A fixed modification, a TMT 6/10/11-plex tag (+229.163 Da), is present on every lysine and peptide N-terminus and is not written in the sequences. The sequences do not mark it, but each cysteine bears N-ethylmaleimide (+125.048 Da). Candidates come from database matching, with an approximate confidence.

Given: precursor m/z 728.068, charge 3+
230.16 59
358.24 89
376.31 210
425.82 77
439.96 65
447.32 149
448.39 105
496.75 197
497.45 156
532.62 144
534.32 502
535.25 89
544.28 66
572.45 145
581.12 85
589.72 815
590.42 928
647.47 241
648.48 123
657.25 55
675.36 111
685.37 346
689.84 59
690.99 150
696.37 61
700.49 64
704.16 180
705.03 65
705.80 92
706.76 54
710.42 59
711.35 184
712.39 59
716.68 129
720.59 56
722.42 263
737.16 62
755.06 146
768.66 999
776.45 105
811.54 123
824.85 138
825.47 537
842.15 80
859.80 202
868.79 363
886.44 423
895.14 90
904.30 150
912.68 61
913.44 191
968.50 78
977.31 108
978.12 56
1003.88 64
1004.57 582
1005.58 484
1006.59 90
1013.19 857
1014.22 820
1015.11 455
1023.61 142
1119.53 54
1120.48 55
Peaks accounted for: 376.31: y1 +K, 447.32: y2 +A, 534.32: y3 +S, 647.47: y4 +L, 776.45: y5 +E, 1004.57: y6 +C, 1119.53: y7 +D, 913.44: y11^2+, 358.24: b1 +Q, 439.96: b3^2+ +KY, 496.75: b4^2+ +N, 532.62: b5^2+ +A, 589.72: b6^2+ +D, 704.16: b7^2+ +C, 768.66: b8^2+ +E, 824.85: b9^2+ +L, 868.79: b10^2+ +S, 895.14: b11-18^2+, 904.30: b11^2+ or y11-18^2+, 722.42: precursor-18^3+, 535.25: y3 isotope, 648.48: y4 isotope
Proposed peptide: QKYNADCELSAK, very strong, 99%
PTMs: only the fixed ones
Theoretical neutral mass: 2181.1708 Da
Intensity explained: 42%
Source protein: Metaxin (Mtx3, D3YTP3)
Position in protein: 76-87
Organism: Mus musculus
Residues whose order the peaks leave open: K2-Y3

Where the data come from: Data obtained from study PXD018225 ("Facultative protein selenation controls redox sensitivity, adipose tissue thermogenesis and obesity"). Material from Mus musculus was analysed. The study developed a mass spectrometric method to detect selenium incorporated into proteins in place of sulfur, focusing on thermogenic adipose tissue in mice. It examined facultative selenocysteine incorporation at cysteine sites such as UCP1 C253 and the effect of dietary selenium supplementation. For digestion, trypsin was used. MS/MS on LTQ Orbitrap Velos, fragmentation by CID. Fragment masses are of low resolution, good to about 0.5 m/z.